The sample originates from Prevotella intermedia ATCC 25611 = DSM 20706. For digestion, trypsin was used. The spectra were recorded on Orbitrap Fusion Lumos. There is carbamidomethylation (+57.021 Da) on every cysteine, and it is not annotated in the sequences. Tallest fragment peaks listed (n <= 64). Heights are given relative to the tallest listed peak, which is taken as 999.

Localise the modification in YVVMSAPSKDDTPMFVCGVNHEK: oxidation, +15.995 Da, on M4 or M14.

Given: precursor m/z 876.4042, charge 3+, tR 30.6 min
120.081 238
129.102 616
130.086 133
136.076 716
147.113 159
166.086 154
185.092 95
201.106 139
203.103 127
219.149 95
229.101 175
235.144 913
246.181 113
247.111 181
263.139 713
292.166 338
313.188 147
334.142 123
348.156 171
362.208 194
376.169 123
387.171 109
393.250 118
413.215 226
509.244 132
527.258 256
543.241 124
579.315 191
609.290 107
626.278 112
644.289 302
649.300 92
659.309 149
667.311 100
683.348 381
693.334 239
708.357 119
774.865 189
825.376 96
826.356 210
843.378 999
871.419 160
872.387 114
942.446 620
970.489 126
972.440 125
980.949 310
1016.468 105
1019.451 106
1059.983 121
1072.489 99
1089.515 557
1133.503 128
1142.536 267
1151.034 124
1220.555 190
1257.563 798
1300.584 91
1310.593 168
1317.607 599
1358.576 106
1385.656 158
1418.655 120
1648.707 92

The site of modification is M4; the peptide is YVVM[Oxidation]SAPSKDDTPMFVCGVNHEK. Judged by y17^2+ at 980.949, y10 at 1220.555 and y11 at 1317.607, the fit is to M4 and not to M14.

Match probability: 99%
Fragment matches:
- y7, 843.378
- a2, 235.144
- imm Y, 136.076
- b2, 263.139
- y8, 942.446
- y1-H2O, 129.102
- y11, 1317.607
- y9, 1089.515
- y6, 683.348
- y17^2+, 980.949
- internal-PSKDDT, 644.289
- y4, 527.258
- imm F, 120.081
- y3, 413.215
- y7-NH3, 826.356
- b3, 362.208
- y10, 1220.555
- internal-VM[Oxidation], 247.111
- internal-PM, 229.101
- b12, 1310.593
- y1, 147.113
- y11^2+, 659.309
- internal-PSK, 313.188
- internal-PM-CO, 201.106
- y1-NH3, 130.086
- b4, 509.244
- y20^2+, 1133.503
- y17-NH3^2+, 972.440
- internal-PSKDD, 543.241
- internal-PMF, 376.169
- internal-VM[Oxidation]S, 334.142
- y19^2+, 1059.983
- y12, 1418.655
- y18^2+, 1016.468
- b6, 667.311
- y9-NH3, 1072.489
- internal-PS, 185.092
- y14, 1648.707
- b6-H2O, 649.300
- y11-NH3, 1300.584